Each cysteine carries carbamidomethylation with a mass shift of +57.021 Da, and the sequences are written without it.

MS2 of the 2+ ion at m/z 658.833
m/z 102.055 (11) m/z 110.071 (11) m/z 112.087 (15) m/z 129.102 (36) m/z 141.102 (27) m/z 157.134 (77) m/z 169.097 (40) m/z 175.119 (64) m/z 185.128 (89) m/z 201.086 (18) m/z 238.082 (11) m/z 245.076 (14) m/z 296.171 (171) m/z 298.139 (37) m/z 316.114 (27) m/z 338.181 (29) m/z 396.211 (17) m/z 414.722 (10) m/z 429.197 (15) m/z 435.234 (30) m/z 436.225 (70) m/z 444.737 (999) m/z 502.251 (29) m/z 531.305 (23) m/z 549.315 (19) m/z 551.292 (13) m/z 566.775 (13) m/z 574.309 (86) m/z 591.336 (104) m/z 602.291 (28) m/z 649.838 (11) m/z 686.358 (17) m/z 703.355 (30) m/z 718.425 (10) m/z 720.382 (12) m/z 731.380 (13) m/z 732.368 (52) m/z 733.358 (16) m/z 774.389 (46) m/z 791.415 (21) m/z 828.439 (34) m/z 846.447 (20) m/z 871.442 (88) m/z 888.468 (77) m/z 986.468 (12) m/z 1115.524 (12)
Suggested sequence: LAEDPAEPRYR (99%)
Formula: C57H89N17O19
Intensity explained: 81%
Residues the ladder does not order: P8-R9
Matched peaks: y7++ 444.737; y4+ 591.336; b2+ 185.128; y7-NH3+ 871.442; y4-NH3+ 574.309; y7+ 888.468; a2+ 157.134; y7-NH3++ 436.225; y1+ 175.119; y6-NH3+ 774.389; internal-PA 169.097; internal-PAE 298.139; y5-NH3+ 703.355; y8++ 502.251; y2+ 338.181; y10++ 602.291; internal-AED 316.114; internal-PA-CO 141.102; y6+ 791.415; internal-AE 201.086; y6++ 396.211; b4+ 429.197; Imm-R-NH3 112.087; internal-ED 245.076; internal-PAEPR 551.292; y9++ 566.775; y5+ 720.382; y8-NH3+ 986.468; Imm-E 102.055

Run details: Sample conditions: run type: standard. The experiment used HCD for fragmentation. Source: synthetic peptides.